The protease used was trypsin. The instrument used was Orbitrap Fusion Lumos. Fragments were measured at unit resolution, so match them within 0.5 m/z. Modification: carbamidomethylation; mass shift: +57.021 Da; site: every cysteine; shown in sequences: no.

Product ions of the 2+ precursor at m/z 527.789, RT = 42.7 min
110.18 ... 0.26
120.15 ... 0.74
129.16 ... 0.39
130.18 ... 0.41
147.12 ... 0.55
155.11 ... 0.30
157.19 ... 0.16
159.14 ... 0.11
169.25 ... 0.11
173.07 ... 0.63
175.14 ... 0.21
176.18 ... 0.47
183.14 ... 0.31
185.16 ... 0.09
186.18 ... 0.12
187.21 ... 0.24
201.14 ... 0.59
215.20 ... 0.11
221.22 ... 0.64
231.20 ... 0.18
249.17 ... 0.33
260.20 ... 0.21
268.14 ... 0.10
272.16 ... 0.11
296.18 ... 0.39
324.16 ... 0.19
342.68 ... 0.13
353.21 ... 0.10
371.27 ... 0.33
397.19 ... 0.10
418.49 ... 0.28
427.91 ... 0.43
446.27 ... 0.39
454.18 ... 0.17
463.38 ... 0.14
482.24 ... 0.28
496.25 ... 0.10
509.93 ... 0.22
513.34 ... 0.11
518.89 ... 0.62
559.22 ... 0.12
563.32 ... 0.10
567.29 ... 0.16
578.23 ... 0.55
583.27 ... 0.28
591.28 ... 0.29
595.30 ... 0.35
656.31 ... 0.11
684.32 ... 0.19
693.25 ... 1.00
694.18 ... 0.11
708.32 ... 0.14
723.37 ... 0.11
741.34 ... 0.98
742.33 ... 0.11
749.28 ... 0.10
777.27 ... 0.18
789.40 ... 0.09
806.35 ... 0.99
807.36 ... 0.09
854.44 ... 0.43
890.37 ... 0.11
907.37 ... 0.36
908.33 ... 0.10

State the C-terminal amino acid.
Lysine (K).

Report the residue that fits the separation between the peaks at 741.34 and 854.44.
Delta = 113.10; match: leucine or isoleucine (L/I) (residue mass 113.08).

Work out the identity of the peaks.
147.12 → y(1) +K
260.20 → y(2) +L
446.27 → y(3) +W
583.27 → y(4) +H
684.32 → y(5) +T
342.68 → y(5) 2+
741.34 → y(6) +G
854.44 → y(7) +L
427.91 → y(7) 2+
463.38 → y(8) 2+ +A
201.14 → b(2) +EA
129.16 → y(1)-H2O
723.37 → y(6)-H2O
183.14 → b(2)-H2O
296.18 → b(3)-H2O
353.21 → b(4)-H2O
454.18 → b(5)-H2O
591.28 → b(6)-H2O
777.27 → b(7)-H2O
890.37 → b(8)-H2O
173.07 → a(2)
371.27 → b(4) or y(6) 2+
518.89 → precursor-H2O 2+
110.18 → Imm-H
159.14 → Imm-W
742.33 → y(6) 13C

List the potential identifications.
EALGTHWLK
Conf.: 0.99

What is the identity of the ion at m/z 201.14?
m/z 201.14 is due to b(2), that is, the first 2 residues (EA), charge 1+.

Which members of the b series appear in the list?
b2.